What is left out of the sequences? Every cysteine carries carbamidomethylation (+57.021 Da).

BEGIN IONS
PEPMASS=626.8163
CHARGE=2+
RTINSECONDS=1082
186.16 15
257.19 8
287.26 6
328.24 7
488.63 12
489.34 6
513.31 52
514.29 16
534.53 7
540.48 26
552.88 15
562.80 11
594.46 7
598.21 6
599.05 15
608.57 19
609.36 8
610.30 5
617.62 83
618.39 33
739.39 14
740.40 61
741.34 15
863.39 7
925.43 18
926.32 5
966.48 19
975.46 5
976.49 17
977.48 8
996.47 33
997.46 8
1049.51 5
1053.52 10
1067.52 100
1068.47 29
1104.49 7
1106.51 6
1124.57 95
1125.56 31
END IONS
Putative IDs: unknown
Neutral mass: 1251.618 Da

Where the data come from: Sample conditions: run type: standard; material: synthetic tryptic peptide pool. The instrument in this experiment was Orbitrap Fusion ETD; ions were fragmented by CID. Fragment masses are of low resolution, good to about 0.5 m/z. Sample: chemically synthesised peptides.